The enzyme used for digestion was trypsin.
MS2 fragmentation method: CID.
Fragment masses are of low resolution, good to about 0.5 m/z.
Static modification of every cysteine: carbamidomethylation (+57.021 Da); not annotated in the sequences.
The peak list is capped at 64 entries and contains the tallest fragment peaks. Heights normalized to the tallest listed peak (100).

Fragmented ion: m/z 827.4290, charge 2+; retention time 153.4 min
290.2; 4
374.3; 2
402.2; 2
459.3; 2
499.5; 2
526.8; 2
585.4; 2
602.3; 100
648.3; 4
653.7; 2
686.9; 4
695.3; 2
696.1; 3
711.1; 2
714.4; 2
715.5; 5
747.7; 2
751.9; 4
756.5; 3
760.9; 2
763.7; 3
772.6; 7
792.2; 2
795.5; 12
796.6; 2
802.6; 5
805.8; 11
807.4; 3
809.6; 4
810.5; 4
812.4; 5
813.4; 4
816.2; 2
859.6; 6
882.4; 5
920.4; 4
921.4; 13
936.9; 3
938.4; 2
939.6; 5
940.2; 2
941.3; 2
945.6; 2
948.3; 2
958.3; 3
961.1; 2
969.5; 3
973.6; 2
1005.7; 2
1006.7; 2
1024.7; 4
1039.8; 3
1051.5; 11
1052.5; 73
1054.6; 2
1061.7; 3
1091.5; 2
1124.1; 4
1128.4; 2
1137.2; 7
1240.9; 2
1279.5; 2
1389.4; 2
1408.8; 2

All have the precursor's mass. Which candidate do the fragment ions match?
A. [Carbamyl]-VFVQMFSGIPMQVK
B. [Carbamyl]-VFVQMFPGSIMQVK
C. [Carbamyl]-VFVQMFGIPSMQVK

A.

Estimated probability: 90%
Interpreted peaks: 602.3 (y5), 1052.5 (b9), 921.4 (b8-H2O), 795.5 (b6), 772.6 (y7), 859.6 (y8), 939.6 (b8), 882.4 (b7), 715.5 (y6), 648.3 (b5), 290.2 (b2), 756.5 (y13 2+), 1408.8 (b12), 585.4 (y5-NH3), 796.6 (b6 iso1), 1006.7 (y9), 374.3 (y3)